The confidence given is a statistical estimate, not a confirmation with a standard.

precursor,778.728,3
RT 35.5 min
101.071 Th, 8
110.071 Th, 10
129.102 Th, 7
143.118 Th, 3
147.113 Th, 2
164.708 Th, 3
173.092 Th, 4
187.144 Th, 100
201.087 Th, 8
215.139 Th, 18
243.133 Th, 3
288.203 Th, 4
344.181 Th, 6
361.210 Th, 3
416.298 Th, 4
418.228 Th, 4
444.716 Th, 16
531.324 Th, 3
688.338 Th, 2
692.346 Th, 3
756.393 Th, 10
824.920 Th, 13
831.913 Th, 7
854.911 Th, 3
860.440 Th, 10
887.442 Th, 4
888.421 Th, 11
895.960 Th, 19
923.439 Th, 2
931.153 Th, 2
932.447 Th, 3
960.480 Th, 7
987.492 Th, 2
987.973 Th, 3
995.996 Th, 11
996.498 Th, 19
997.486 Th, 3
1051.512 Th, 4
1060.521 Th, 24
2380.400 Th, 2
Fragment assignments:
147.113: y1 +K
860.440: y6
997.486: y7 +H
756.393: y12^2
824.920: y13^2 +H
895.960: y15^2 +AA
960.480: y16^2 +E
995.996: y17^2 +A
1060.521: y18^2 +E
215.139: b2 +TI
344.181: b3 +E
129.102: y1-H2O
887.442: y15-NH3^2
987.492: y17-NH3^2
1051.512: y18-H2O^2
187.144: a2
173.092: EA-CO internal
201.087: EA internal
243.133: IE internal
101.071: Q immonium
110.071: H immonium
996.498: y17^2 isotope
Interpretation: TIEAEAAHGTVTRHYREHQK [90%]
Mods: none
Calculated monoisotopic mass: 2333.1625 Da
Matched intensity: 78%
Cleavages seen: 9 of 19
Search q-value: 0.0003
Protein: Isocitrate dehydrogenase [NADP], mitochondrial (Idh2, P54071)
Position in protein: 341-360
Species: Mus musculus
Order not fixed by the main ion series: T1-I2, G9-R13, Y15-Q19

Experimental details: The sample under study is from Mus musculus. Recorded for this sample: fraction: SAX fraction pH 11. Protease used: trypsin. Fragmentation | HCD.